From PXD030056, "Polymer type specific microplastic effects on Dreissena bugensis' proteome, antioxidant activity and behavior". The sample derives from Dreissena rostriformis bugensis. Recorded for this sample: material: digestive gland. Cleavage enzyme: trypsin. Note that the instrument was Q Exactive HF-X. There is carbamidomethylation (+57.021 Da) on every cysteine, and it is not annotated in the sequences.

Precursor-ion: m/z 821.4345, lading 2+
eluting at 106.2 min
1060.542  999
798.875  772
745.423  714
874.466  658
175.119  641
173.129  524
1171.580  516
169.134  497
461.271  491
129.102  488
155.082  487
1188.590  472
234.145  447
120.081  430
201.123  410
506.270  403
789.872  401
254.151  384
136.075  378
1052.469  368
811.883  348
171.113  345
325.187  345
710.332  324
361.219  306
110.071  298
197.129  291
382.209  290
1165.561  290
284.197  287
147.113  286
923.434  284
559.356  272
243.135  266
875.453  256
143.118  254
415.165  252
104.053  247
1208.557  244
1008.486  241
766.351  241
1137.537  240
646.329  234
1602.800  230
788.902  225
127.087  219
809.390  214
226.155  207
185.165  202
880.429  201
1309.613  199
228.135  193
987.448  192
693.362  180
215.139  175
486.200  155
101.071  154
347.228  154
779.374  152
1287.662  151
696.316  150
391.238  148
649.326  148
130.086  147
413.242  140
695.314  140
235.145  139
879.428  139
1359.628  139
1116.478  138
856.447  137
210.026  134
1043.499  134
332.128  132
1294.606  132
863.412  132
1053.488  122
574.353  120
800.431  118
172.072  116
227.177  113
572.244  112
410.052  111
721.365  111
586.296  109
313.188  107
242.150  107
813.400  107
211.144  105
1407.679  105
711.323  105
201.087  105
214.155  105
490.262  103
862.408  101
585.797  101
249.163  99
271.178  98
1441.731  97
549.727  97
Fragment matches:
- y1 +K, 147.11
- y2 +S, 234.15
- y3 +L, 347.23
- y4 +N, 461.27
- y5 +I, 574.35
- y7 +GN, 745.42
- y8 +E, 874.47
- y9 +W, 1060.54
- y10 +Q, 1188.59
- y11 +V, 1287.66
- y13 +GP, 1441.73
- y13 2+, 721.37
- b2 +SL, 201.12
- y1-H2O, 129.10
- y1-NH3, 130.09
- y8-H2O, 856.45
- y9-NH3, 1043.50
- y10-NH3, 1171.58
- y10-H2O 2+, 585.80
- y10-NH3 2+, 586.30
- b8-H2O, 879.43
- b8-NH3, 880.43
- a2, 173.13
- internal GPV, 254.15
- internal PVQ, 325.19
- internal GPVQ, 382.21
- immonium Q, 101.07
Sequence: SLGPVQWEGNINLSK 99%
Formula: C73H116N20O23; Monoisotopic mass: 1640.8522 Da; Mass error: +1.4 ppm; Share of listed intensity explained: 35%; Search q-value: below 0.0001; Protein: Kyphoscoliosis peptidase (DPMN_105986, A0A9D4QHZ4); Measured neutral mass: 1640.854 Da